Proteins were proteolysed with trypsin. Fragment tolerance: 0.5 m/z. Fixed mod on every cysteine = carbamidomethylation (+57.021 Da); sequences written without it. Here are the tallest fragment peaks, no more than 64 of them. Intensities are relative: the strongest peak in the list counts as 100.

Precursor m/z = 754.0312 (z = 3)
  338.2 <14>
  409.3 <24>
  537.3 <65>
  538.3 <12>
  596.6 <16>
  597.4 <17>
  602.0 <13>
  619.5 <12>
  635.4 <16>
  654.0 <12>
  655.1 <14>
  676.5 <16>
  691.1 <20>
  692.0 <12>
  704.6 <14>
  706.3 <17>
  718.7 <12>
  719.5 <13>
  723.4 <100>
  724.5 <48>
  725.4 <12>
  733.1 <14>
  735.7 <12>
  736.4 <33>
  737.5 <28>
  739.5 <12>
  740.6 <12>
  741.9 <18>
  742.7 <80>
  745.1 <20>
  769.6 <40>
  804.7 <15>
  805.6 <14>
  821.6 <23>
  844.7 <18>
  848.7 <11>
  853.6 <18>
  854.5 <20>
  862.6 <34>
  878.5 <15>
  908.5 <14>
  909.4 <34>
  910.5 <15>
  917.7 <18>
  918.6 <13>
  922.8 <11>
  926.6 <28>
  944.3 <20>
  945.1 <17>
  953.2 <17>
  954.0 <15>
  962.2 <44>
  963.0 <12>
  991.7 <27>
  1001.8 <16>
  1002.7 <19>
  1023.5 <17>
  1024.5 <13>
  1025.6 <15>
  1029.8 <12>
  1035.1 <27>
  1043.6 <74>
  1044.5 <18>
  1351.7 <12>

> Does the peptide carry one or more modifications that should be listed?
No, nothing to report.

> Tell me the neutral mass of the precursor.
Take the m/z, subtract 1.00728, multiply what remains by 3, and you get 2259.072 Da.

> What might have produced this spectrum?
1) GDILHVISTDDANWWQAYR	99%

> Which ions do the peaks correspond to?
338.2 y(2); 409.3 y(3); 537.3 y(4); 538.3 y(4) iso1; 619.5 b(12)²⁺; 635.4 b(6); 676.5 b(13)²⁺; 706.3 y(5)-NH3; 723.4 y(5); 724.5 y(5) iso1; 769.6 b(14)²⁺; 862.6 b(15)²⁺; 909.4 y(6); 910.5 y(6) iso1; 926.6 b(16)²⁺; 953.2 b(17)-H2O²⁺; 962.2 b(17)²⁺; 1023.5 y(7); 1024.5 y(7) iso1; 1043.6 b(18)²⁺; 1351.7 b(13)